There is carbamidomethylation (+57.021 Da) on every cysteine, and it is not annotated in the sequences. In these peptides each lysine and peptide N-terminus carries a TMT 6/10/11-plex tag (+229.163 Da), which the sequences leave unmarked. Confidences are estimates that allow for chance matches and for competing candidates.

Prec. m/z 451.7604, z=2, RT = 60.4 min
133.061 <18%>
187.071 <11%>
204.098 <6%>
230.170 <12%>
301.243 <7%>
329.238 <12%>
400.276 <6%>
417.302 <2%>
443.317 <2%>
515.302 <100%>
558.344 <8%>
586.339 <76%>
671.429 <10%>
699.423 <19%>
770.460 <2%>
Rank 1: VADALAN - confident, 99%
Modifications: only the fixed ones
Theoretical neutral mass: 901.5072 Da
Error: -1.0 ppm
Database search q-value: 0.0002
Termini: one end was not made by the enzyme
Peak assignments: 133.06 y1, 187.07 y2-NH3, 204.10 y2, 230.17 tag ion, 301.24 a1, 329.24 b1, 400.28 b2, 515.30 b3, 558.34 a4, 586.34 b4, 671.43 a5, 699.42 b5, 770.46 b6

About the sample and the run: The sample is from Mus musculus. Recorded for this sample: material: jejunal tissue. The digesting enzyme was trypsin. MS2 spectra: HCD, acquired on Orbitrap Fusion Lumos.